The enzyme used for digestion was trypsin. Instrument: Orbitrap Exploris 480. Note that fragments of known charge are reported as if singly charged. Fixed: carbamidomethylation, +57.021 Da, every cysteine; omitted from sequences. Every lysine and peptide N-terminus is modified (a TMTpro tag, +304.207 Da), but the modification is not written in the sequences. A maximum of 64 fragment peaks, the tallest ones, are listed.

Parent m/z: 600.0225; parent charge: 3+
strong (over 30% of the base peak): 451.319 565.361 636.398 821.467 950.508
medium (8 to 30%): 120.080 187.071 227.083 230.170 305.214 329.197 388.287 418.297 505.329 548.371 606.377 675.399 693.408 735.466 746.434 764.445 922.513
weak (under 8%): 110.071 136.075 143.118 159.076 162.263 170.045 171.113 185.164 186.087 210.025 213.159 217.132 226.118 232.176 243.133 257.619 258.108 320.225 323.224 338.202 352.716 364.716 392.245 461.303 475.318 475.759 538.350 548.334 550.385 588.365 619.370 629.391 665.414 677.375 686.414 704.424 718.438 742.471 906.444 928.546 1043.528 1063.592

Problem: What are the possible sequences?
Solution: LSTSAGEIVANK 99%

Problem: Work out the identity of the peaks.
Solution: [(143.118, "int(VA-CO)"), (159.076, "int(SA)"), (171.113, "int(VA)"), (185.164, "int(IV-CO)"), (186.087, "int(AN)"), (187.071, "int(GE)"), (213.159, "int(IV)"), (243.133, "int(EI)"), (258.108, "int(AGE)"), (305.214, "whole tag"), (418.297, "b1"), (451.319, "y1"), (505.329, "b2"), (548.334, "y2-NH3"), (565.361, "y2"), (588.365, "b3-H2O"), (606.377, "b3"), (619.370, "y3-NH3"), (636.398, "y3"), (665.414, "a4"), (675.399, "b4-H2O"), (693.408, "b4"), (718.438, "y4-NH3"), (735.466, "y4"), (746.434, "b5-H2O"), (764.445, "b5"), (821.467, "b6"), (922.513, "a7"), (950.508, "b7"), (1063.592, "b8")]

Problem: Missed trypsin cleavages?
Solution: Zero missed sites.